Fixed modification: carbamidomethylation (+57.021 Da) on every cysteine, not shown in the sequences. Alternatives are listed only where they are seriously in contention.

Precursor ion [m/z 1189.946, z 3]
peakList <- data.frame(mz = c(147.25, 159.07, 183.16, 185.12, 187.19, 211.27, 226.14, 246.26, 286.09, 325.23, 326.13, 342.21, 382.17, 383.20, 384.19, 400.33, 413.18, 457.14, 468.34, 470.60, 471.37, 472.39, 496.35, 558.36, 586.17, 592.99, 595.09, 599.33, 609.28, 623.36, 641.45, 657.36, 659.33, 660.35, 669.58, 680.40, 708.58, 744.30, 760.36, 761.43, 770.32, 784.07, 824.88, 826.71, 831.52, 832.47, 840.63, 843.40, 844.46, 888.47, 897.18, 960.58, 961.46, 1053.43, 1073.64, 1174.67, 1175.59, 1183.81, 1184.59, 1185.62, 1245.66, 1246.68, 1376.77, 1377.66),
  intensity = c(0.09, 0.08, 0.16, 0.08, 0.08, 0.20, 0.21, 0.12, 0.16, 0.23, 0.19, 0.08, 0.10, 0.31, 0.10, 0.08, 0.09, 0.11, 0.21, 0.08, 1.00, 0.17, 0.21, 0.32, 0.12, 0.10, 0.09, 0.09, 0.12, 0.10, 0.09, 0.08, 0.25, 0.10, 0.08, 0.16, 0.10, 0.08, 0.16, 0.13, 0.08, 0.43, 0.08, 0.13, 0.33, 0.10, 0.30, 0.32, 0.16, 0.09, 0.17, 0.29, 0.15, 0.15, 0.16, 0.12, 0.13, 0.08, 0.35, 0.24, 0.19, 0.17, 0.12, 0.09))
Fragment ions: 147.25 -> y(1) +K, 246.26 -> y(2) +V, 471.37 -> y(4) +PQ, 558.36 -> y(5) +S, 659.33 -> y(6) +T, 760.36 -> y(7) +T, 831.52 -> y(8) +A, 960.58 -> y(9) +E, 1073.64 -> y(10) +L, 1174.67 -> y(11) +T, 1245.66 -> y(12) +A, 1376.77 -> y(13) +M, 888.47 -> y(18)^2, 623.36 -> b(5), 680.40 -> b(6) +G, 843.40 -> b(7) +Y, 470.60 -> b(8)^2 +P, 1053.43 -> b(9) +L, 1184.59 -> b(10) +M, 592.99 -> b(10)^2, 784.07 -> b(14)^2, 840.63 -> b(15)^2 +I, 897.18 -> b(16)^2 +L, 468.34 -> b(4)-H2O, 641.45 -> b(11)^2 or y(6)-H2O, 472.39 -> y(4) M+1, 660.35 -> y(6) M+1, 832.47 -> y(8) M+1, 844.46 -> b(7) M+1, 961.46 -> y(9) M+1, 1185.62 -> b(10) M+1, 1246.68 -> y(12) M+1, 1377.66 -> y(13) M+1
Rank 1: WAEVHGYPLMPIDGILVGTAAMATLEATTSPQVK
Probability: 99%
Competing matches: nothing close
Modified residues: none; Elemental formula: C161H255N39O48S2; Explained intensity: 64%; Cleavages seen: 21 of 33; Protein match: Fatty acid synthase (MSMEI_4637, I7GCU8); Residues: 629-662; Stretches of unproven order: W1-H5, P11-G14, V17-A21, P31-Q32

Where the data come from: The sample under study is from Mycolicibacterium smegmatis. Sample details: material: whole cells; medium: Middlebrook 7H9; time: mid-exponential phase (OD600 0.8); genotype: wild type. The proteins had been digested by trypsin. The instrument was Orbitrap Fusion. Fragment tolerance: 0.5 m/z.